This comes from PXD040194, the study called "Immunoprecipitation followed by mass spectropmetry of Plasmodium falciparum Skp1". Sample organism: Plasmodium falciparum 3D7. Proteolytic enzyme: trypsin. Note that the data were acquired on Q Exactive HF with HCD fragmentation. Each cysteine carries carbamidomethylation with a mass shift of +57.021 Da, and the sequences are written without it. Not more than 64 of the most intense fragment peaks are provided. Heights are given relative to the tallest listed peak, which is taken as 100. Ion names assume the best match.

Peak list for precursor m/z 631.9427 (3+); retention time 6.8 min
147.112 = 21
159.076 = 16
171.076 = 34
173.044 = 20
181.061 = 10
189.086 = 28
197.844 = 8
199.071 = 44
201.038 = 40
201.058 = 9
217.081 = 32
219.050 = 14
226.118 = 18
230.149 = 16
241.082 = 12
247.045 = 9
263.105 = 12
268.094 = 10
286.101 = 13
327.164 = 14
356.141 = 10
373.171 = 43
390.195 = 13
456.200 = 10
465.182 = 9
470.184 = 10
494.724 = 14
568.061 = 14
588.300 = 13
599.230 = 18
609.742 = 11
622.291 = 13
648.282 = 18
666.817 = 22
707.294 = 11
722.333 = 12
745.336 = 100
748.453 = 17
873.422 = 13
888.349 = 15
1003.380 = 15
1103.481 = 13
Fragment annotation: 147.112 (y1+ +K); 390.195 (y3+ +NE); 648.282 (y5+ +EE); 745.336 (y6+ +P); 373.171 (y6++); 873.422 (y7+ +K); 1103.481 (y9+ +DD); 666.817 (y11++ +TK); 217.081 (b2+ +ES); 722.333 (y12-H2O++); 199.071 (b2-H2O+); 286.101 (b3-H2O+); 888.349 (b8-H2O+); 1003.380 (b9-H2O+); 189.086 (a2+); 230.149 (int. TK); 356.141 (int. PEE); 470.184 (int. PEEN); 599.230 (int. PEENE)
Peptide: ESSEETKDDKPEENEK
How sure: high
Competing matches: none in contention
Modifications: none
Error: -3.2 ppm
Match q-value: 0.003
Order not shown by the fragments: E1-S2, S3-E5, T6-K7, N14-E15